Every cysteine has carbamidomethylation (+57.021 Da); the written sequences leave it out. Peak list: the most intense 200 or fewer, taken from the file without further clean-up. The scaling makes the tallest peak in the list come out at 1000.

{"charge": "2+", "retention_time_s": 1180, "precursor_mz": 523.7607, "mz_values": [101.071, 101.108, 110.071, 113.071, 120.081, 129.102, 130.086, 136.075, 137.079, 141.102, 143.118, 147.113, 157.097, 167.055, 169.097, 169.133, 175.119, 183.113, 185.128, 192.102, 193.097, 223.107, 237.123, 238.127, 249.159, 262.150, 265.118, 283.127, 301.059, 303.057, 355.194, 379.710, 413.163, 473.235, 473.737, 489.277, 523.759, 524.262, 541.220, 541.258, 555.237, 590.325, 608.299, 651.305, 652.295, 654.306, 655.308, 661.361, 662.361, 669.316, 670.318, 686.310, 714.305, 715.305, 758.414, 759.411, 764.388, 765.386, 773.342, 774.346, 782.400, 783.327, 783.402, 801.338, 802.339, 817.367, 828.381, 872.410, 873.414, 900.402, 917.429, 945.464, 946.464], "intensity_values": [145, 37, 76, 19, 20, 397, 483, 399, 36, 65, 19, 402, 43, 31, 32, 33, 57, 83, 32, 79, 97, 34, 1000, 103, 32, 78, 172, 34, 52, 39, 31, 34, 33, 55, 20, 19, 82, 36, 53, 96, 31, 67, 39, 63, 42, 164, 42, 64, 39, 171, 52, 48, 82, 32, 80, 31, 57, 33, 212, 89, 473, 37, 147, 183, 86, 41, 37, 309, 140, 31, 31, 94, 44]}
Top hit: TYLQGESVK plus a sodium ion in place of a proton (+21.982 Da), site not determined - 90%
From protein: Complement factor H (CFH, F7E3H8) | Organism: Equus caballus | Neutral mass: 1045.507 Da
Ion assignments:
- imm. Q, 101.071
- imm. K, 101.108
- y1-H2O, 129.102
- y1-NH3, 130.086
- imm. Y, 136.075
- imm. Y isotope, 137.079
- y1, 147.113
- a2, 237.123
- a2 isotope, 238.127
- b2, 265.118
- y8^2+, 473.235
- y8^2+ isotope, 473.737
- precursor^2+, 523.759
- precursor^2+ isotope, 524.262
- y5, 541.258
- y6-H2O, 651.305
- y6-NH3, 652.295
- y6, 669.316
- y6 isotope, 670.318
- a6, 686.310
- b6, 714.305
- b6 isotope, 715.305
- y7-H2O, 764.388
- y7-H2O isotope, 765.386
- a7, 773.342
- a7 isotope, 774.346
- y7, 782.400
- b7-H2O, 783.327
- y7 isotope, 783.402
- b7, 801.338
- b7 isotope, 802.339
- a8, 872.410
- a8 isotope, 873.414
- b8, 900.402
- y8, 945.464
- y8 isotope, 946.464

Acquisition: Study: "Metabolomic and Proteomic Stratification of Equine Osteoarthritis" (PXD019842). The sample originates from Equus caballus. The peptides result from digestion with trypsin. Instrument of acquisition: Q Exactive.